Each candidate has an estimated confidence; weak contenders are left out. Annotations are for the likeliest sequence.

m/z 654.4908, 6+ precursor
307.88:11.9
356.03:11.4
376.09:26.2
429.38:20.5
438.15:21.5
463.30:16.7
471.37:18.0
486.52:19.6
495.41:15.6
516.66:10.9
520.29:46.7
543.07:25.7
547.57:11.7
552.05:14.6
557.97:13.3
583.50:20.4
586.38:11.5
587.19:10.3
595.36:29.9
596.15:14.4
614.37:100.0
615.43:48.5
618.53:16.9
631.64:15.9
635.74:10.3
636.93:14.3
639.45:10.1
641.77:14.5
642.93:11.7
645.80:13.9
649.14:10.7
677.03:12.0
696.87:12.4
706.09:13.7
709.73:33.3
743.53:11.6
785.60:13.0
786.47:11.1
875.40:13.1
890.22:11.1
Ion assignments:
376.09 → y_1
463.30 → y_2
520.29 → y_3
875.40 → y_6
438.15 → y_6++
495.41 → y_7++
614.37 → b_4
615.43 → b_4 iso1
Interpretation: [TMT6plex]-AELAPETTETPVETPETVQATDLS[Phospho]LNPEEGSK[TMT6plex], very weak, 25%; [TMT6plex]-AELAPETTETPVET[Phospho]PETVQATDLSLNPEEGSK[TMT6plex], very weak, 25%; [TMT6plex]-AELAPETTET[Phospho]PVETPETVQATDLSLNPEEGSK[TMT6plex], very weak, 15%; [TMT6plex]-AELAPETTETPVETPETVQAT[Phospho]DLSLNPEEGSK[TMT6plex], very weak, 10%

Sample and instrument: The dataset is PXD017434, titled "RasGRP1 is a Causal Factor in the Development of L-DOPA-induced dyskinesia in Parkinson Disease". The sample was sourced from Mus musculus. Sample conditions: material: striatum; treatment: L-DOPA; extract: phosphopeptide enrichment (Fe-NTA). Protein cleavage by trypsin. Acquisition: CID on Orbitrap Fusion. MS2 resolution: low (0.5 m/z tolerance).